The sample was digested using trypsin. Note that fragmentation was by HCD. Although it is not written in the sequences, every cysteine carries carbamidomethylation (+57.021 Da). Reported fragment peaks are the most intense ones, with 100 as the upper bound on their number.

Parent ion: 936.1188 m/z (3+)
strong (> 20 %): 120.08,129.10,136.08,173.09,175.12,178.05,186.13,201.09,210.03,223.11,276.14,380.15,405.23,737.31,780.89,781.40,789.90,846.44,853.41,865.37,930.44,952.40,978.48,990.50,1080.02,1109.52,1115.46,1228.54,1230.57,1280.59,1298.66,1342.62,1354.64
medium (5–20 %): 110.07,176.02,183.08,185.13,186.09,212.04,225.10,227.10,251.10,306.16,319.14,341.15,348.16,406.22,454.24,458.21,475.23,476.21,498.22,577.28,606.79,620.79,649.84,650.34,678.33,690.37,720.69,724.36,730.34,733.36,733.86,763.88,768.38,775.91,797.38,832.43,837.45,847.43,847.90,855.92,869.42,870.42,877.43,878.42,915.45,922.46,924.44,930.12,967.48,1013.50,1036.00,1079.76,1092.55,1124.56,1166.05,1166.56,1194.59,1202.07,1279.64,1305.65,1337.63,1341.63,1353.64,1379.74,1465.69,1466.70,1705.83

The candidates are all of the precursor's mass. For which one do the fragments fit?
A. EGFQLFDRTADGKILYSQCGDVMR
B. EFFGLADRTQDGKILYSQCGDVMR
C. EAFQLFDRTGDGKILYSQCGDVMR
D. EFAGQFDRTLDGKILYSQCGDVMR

C, sequence EAFQLFDRTGDGKILYSQCGDVMR.

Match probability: 0.99
Peaks accounted for: immonium F at 120.08; immonium Y at 136.08; a2 at 173.09; y1 at 175.12; b2-H2O at 183.08; internal GK at 186.13; b2 at 201.09; internal YS-CO at 223.11; internal YS at 251.10; internal FQ at 276.14; y2 at 306.16; b3 at 348.16; y3 at 405.23; b4-H2O at 458.21; b4 at 476.21; y5 at 577.28; b13-H2O^2+ at 724.36; b13^2+ at 733.36; b13^2+ isotope at 733.86; y6 at 737.31; y13^2+ at 763.88; b14-H2O^2+ at 780.89; b14-H2O^2+ isotope at 781.40; b14^2+ at 789.90; b15-H2O^2+ at 837.45; b15^2+ at 846.44; y7 at 865.37; y22^3+ at 869.42; prec-H2O^3+ at 930.12; prec-NH3^3+ at 930.44; y8 at 952.40; y17^2+ at 978.48; y18^2+ at 1036.00; y19^2+ at 1109.52; y9 at 1115.46; y10 at 1228.54; b11 at 1280.59; b12 at 1337.63; y11 at 1341.63